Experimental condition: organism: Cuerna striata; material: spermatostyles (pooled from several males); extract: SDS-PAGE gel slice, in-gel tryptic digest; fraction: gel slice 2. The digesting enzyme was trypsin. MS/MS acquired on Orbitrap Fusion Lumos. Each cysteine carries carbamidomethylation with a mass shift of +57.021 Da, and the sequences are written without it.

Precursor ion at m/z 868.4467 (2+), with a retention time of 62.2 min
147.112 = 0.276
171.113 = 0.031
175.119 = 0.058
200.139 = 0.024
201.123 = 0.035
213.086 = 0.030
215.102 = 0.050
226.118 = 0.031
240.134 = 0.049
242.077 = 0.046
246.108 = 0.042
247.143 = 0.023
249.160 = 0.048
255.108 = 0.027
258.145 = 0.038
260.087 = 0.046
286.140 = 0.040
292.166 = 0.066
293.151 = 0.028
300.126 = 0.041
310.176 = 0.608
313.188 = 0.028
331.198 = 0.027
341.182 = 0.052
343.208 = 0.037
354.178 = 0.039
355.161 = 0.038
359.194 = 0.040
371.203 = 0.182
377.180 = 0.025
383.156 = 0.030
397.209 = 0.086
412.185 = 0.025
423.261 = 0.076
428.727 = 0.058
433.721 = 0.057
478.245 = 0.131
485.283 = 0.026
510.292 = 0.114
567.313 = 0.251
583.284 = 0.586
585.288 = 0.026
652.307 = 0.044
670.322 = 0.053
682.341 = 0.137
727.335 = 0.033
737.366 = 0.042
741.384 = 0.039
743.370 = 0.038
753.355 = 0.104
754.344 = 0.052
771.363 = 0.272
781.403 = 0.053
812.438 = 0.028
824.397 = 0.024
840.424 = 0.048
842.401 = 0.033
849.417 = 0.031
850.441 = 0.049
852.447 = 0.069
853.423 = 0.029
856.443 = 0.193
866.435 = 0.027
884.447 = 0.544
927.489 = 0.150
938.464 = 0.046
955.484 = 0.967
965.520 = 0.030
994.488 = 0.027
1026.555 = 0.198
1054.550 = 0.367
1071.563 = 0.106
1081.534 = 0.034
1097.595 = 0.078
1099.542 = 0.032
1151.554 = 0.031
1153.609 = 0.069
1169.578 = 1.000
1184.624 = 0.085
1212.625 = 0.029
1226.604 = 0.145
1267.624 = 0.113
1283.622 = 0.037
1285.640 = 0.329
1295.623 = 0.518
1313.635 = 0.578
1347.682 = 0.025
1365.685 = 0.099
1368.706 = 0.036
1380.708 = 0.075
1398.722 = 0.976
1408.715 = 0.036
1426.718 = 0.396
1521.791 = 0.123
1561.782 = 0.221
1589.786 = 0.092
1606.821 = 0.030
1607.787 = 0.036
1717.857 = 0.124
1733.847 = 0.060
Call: VDRPDSTIAVDGSLYK, 99%
Modifications: none; Theoretical neutral mass: 1734.8788 Da; Error: +0.0 ppm; Share of listed intensity explained: 82%; Cleavages seen: 13 of 15; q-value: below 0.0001; Source protein: Phosphotransferase (g.34410, A0A1B6GD76); Measured neutral mass: 1734.879 Da; Order not shown by the fragments: V1-D2, P4-D5
Explained peaks: y1 at 147.112, y2 at 310.176, y3 at 423.261, y4 at 510.292, y5 at 567.313, y6 at 682.341, y7 at 781.403, y8 at 852.447, y11 at 1153.609, y13 at 1365.685, y14 at 1521.791, b2 at 215.102, b3 at 371.203, b5 at 583.284, b6 at 670.322, b7 at 771.363, b8 at 884.447, b9 at 955.484, b9 2+ at 478.245, b10 at 1054.550, b11 at 1169.578, b11 2+ at 585.288, b12 at 1226.604, b13 at 1313.635, b14 at 1426.718, b15 at 1589.786, y2-H2O at 292.166, y2-NH3 at 293.151, y13-H2O at 1347.682, b3-NH3 at 354.178, b6-H2O at 652.307, b7-H2O at 753.355, b8-H2O at 866.435, b8-H2O 2+ at 433.721, b9-NH3 at 938.464, b13-H2O at 1295.623, b14-H2O at 1408.715, a3 at 343.208, a7 at 743.370, a9 at 927.489, a10 at 1026.555, a13 at 1285.640, a14 at 1398.722, a15 at 1561.782, int. AV at 171.113, int. SL at 201.123, int. PD at 213.086, int. GSL-H2O at 240.134, int. DGS-H2O at 242.077, int. GSL at 258.145, int. DGS at 260.087, int. AVD at 286.140